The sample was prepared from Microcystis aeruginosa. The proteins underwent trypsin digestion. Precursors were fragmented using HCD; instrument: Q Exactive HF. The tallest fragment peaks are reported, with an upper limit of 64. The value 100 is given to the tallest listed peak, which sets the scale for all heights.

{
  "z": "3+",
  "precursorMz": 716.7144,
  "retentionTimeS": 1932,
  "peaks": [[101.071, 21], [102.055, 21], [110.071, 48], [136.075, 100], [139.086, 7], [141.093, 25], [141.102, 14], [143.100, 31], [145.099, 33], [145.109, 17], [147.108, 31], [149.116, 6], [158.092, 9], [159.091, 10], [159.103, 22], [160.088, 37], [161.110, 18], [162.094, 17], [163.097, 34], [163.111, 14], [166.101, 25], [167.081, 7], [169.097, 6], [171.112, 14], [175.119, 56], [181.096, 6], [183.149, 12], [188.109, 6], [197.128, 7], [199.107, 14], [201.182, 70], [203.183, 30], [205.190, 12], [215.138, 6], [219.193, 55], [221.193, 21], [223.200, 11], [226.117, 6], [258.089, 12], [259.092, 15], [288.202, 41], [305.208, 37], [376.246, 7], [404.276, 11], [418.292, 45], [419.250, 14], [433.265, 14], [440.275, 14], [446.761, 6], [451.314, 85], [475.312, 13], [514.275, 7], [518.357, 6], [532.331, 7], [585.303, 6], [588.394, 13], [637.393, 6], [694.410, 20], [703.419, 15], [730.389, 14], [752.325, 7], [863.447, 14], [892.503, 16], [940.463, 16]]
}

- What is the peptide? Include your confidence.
  1. (itraq8)-LGIDC(cam)YETPTGWK(itraq8) [0.99]

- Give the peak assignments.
  m/z 102.06: immonium E
m/z 136.08: immonium Y
m/z 159.09: immonium W
m/z 305.21: tag ion
m/z 418.29: b1
m/z 446.76: y5(2+)
m/z 451.31: y1
m/z 475.31: b2
m/z 588.39: b3
m/z 637.39: y2
m/z 694.41: y3
m/z 703.42: b4
m/z 863.45: b5
m/z 892.50: y5

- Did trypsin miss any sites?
  No missed sites.

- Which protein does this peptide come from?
  phosphoglucomutase (alpha-D-glucose-1,6-bisphosphate-dependent) (MAE_52320, B0JY16), residues 336 to 348.